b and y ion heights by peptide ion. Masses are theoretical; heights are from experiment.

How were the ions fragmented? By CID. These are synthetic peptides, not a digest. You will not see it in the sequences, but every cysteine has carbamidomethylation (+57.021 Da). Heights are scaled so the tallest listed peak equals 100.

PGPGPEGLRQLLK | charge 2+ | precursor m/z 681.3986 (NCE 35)
<pre>
252.134;1 <b(3)>
260.197;3 <y(2)>
309.156;4 <b(4)>
373.281;1 <y(3)>
406.208;1 <b(5)>
414.277;1 <y(7)++>
431.233;1 <b(9)++>
495.262;5 <b(10)++>
501.340;2 <y(4)>
527.324;7 <y(9)++>
535.251;8 <b(6)>
551.804;16 <b(11)++>
555.835;3 <y(10)++>
592.273;1 <b(7)>
604.362;100 <y(11)++>
608.346;41 <b(12)++>
632.872;41 <y(12)++>
657.441;5 <y(5)>
705.357;2 <b(8)>
770.525;2 <y(6)>
827.546;17 <y(7)>
861.458;5 <b(9)>
956.589;1 <y(8)>
989.516;2 <b(10)>
1053.641;10 <y(9)>
1102.600;8 <b(11)>
1110.663;5 <y(10)>
1207.716;2 <y(11)>
1215.684;7 <b(12)>
1264.737;1 <y(12)>
</pre>

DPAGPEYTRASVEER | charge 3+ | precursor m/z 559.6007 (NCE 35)
<pre>
175.119;1 <y(1)>
213.087;5 <b(2)>
217.106;1 <y(3)++>
284.124;13 <b(3)>
304.162;7 <y(2)>
310.156;1 <y(5)++>
341.146;13 <b(4)>
345.674;1 <y(6)++>
423.725;2 <y(7)++>
433.204;1 <y(3)>
438.198;1 <b(5)>
474.249;6 <y(8)++>
494.230;2 <b(9)++>
529.749;1 <b(10)++>
532.273;2 <y(4)>
555.781;1 <y(9)++>
567.241;1 <b(6)>
573.265;1 <b(11)++>
619.305;1 <y(5)>
620.302;4 <y(10)++>
622.799;1 <b(12)++>
668.828;62 <y(11)++>
687.320;8 <b(13)++>
690.342;2 <y(6)>
697.339;100 <y(12)++>
730.304;1 <b(7)>
732.857;47 <y(13)++>
751.842;1 <b(14)++>
781.384;1 <y(14)++>
831.352;1 <b(8)>
846.443;1 <y(7)>
987.453;1 <b(9)>
1058.490;1 <b(10)>
1145.522;1 <b(11)>
1244.591;1 <b(12)>
</pre>

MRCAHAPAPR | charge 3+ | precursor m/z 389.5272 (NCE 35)
<pre>
172.108;1 <y(3)++>
175.119;11 <y(1)>
220.634;22 <y(4)++>
256.153;8 <y(5)++>
260.112;1 <b(4)++>
272.172;10 <y(2)>
288.149;4 <b(2)>
324.682;3 <y(6)++>
328.641;53 <b(5)++>
343.209;12 <y(3)>
360.201;11 <y(7)++>
364.160;87 <b(6)++>
440.216;100 <y(8)++>
440.262;100 <y(4)>
448.180;5 <b(3)>
448.205;5 <b(8)++>
496.731;5 <b(9)++>
511.299;21 <y(5)>
519.217;4 <b(4)>
656.276;7 <b(5)>
727.313;5 <b(6)>
895.403;1 <b(8)>
</pre>

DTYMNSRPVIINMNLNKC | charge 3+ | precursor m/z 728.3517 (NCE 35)
<pre>
211.097;1 <y(3)++>
217.082;2 <b(2)>
307.143;7 <y(2)>
380.145;7 <b(3)>
390.181;3 <y(6)++>
421.186;10 <y(3)>
447.202;5 <y(7)++>
483.211;5 <b(8)++>
511.186;28 <b(4)>
532.745;11 <b(9)++>
534.270;11 <y(4)>
560.286;8 <y(9)++>
589.287;26 <b(10)++>
609.820;11 <y(10)++>
625.229;17 <b(5)>
645.829;32 <b(11)++>
648.313;33 <y(5)>
658.347;22 <y(11)++>
712.261;32 <b(6)>
736.397;5 <y(12)++>
768.371;100 <b(13)++>
779.354;25 <y(6)>
825.392;30 <b(14)++>
836.935;24 <y(14)++>
868.362;22 <b(7)>
881.934;24 <b(15)++>
893.397;38 <y(7)>
902.455;36 <y(15)++>
938.956;28 <b(16)++>
965.415;5 <b(8)>
983.987;14 <y(16)++>
1003.003;73 <b(17)++>
1006.481;12 <y(8)>
1034.510;6 <y(17)++>
1064.483;7 <b(9)>
1119.565;6 <y(9)>
1177.567;11 <b(10)>
1218.633;2 <y(10)>
1290.651;5 <b(11)>
1315.686;2 <y(11)>
1404.694;1 <b(12)>
1535.734;1 <b(13)>
1649.777;1 <b(14)>
1762.861;1 <b(15)>
</pre>

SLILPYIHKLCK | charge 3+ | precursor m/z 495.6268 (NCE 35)
<pre>
147.113;1 <y(1)>
154.075;1 <y(2)++>
201.123;47 <b(2)>
307.143;1 <y(2)>
314.207;23 <b(3)>
343.194;1 <y(5)++>
420.228;1 <y(3)>
427.292;9 <b(4)>
469.279;1 <b(8)++>
481.268;1 <y(7)++>
524.344;1 <b(5)>
529.794;94 <y(8)++>
548.323;1 <y(4)>
586.336;100 <y(9)++>
669.884;1 <b(11)++>
685.381;1 <y(5)>
687.408;1 <b(6)>
699.421;1 <y(11)++>
798.465;1 <y(6)>
800.492;1 <b(7)>
937.551;1 <b(8)>
961.529;1 <y(7)>
1058.582;1 <y(8)>
1171.666;1 <y(9)>
</pre>

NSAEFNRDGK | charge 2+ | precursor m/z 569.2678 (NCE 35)
<pre>
202.082;12 <b(2)>
204.134;36 <y(2)>
273.119;15 <b(3)>
295.156;2 <y(5)++>
319.161;7 <y(3)>
368.690;3 <y(6)++>
402.162;13 <b(4)>
410.191;10 <b(7)++>
467.704;9 <b(8)++>
468.730;28 <y(8)++>
475.262;17 <y(4)>
496.215;17 <b(9)++>
512.246;65 <y(9)++>
549.230;26 <b(5)>
589.305;27 <y(5)>
663.273;4 <b(6)>
736.374;58 <y(6)>
819.374;10 <b(7)>
865.416;43 <y(7)>
934.401;100 <b(8)>
936.453;19 <y(8)>
991.423;16 <b(9)>
1023.485;3 <y(9)>
</pre>

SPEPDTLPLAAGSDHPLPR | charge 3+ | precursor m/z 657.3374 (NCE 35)
<pre>
185.092;1 <b(2)>
272.172;1 <y(2)>
310.187;1 <y(5)++>
314.135;8 <b(3)>
367.701;1 <y(6)++>
385.256;1 <y(3)>
411.187;1 <b(4)>
411.217;1 <y(7)++>
439.728;2 <y(8)++>
475.246;2 <y(9)++>
482.309;5 <y(4)>
510.765;2 <y(10)++>
526.214;1 <b(5)>
567.307;1 <y(11)++>
615.833;36 <y(12)++>
619.367;3 <y(5)>
627.262;1 <b(6)>
672.375;4 <y(13)++>
722.899;7 <y(14)++>
734.394;1 <y(6)>
740.346;2 <b(7)>
744.852;2 <b(15)++>
780.412;4 <y(15)++>
793.378;1 <b(16)++>
821.426;2 <y(7)>
828.939;100 <y(16)++>
837.399;1 <b(8)>
849.920;1 <b(17)++>
878.448;2 <y(8)>
893.460;9 <y(17)++>
898.447;1 <b(18)++>
941.987;1 <y(18)++>
949.485;1 <y(9)>
950.483;1 <b(9)>
1020.522;1 <y(10)>
1021.520;1 <b(10)>
1092.557;1 <b(11)>
1133.606;1 <y(11)>
1149.579;1 <b(12)>
1230.659;2 <y(12)>
1351.638;1 <b(14)>
</pre>

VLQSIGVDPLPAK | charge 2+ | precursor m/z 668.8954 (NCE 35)
<pre>
213.160;1 <b(2)>
218.150;1 <y(2)>
315.203;19 <y(3)>
320.687;1 <y(6)++>
341.218;5 <b(3)>
370.221;1 <y(7)++>
428.250;4 <b(4)>
428.287;4 <y(4)>
455.274;1 <y(9)++>
525.340;16 <y(5)>
541.334;20 <b(5)>
562.819;21 <y(11)++>
598.356;5 <b(6)>
619.361;2 <y(12)++>
640.366;23 <y(6)>
697.424;8 <b(7)>
739.435;12 <y(7)>
796.456;100 <y(8)>
812.451;8 <b(8)>
909.504;8 <b(9)>
909.540;8 <y(9)>
996.572;16 <y(10)>
1022.588;21 <b(10)>
1119.641;1 <b(11)>
1124.631;4 <y(11)>
1190.678;2 <b(12)>
1237.715;1 <y(12)>
</pre>

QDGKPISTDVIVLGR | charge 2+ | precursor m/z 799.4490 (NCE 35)
<pre>
232.140;1 <y(2)>
244.093;1 <b(2)>
301.114;2 <b(3)>
345.224;2 <y(3)>
386.240;1 <y(7)++>
414.217;1 <b(8)++>
429.209;3 <b(4)>
444.293;4 <y(4)>
480.280;1 <y(9)++>
521.264;1 <b(10)++>
526.262;1 <b(5)>
557.377;3 <y(5)>
585.348;5 <y(11)++>
627.340;1 <b(12)++>
639.346;2 <b(6)>
649.396;3 <y(12)++>
656.445;12 <y(6)>
677.906;46 <y(13)++>
683.882;1 <b(13)++>
712.393;1 <b(14)++>
726.378;2 <b(7)>
771.472;11 <y(7)>
827.426;1 <b(8)>
872.520;5 <y(8)>
942.453;3 <b(9)>
959.552;22 <y(9)>
1041.521;2 <b(10)>
1072.636;2 <y(10)>
1154.605;1 <b(11)>
1169.689;100 <y(11)>
1253.674;1 <b(12)>
1297.784;1 <y(12)>
1354.805;2 <y(13)>
1366.758;1 <b(13)>
1423.779;1 <b(14)>
1469.832;1 <y(14)>
</pre>